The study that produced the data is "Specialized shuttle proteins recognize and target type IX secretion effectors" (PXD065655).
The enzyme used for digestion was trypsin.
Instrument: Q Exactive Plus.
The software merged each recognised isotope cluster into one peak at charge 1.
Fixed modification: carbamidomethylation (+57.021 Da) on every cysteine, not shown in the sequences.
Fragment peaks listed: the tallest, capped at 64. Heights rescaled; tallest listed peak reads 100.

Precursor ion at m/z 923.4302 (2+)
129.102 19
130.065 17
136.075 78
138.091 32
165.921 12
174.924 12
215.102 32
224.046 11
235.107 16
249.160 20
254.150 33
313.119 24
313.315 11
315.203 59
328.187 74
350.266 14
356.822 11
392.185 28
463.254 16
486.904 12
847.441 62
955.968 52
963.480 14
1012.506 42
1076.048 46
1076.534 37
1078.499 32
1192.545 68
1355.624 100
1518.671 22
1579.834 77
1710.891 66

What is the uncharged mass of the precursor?
Result 1844.846 Da; calc: (m/z − 1.00728) × 2.

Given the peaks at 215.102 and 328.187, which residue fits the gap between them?
The step is 113.085; leucine or isoleucine (L/I) has residue mass 113.084 and matches it.

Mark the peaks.
y3 +PAK = 315.203, y8 = 963.480, y9 +D = 1078.499, y10 +N = 1192.545, y12 +YY = 1518.671, b2 +VD = 215.102, b3 +L = 328.187, y1-H2O = 129.102, immonium Y = 136.075

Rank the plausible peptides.
VDLYYNDYNIEEPAK
ID confidence: 99%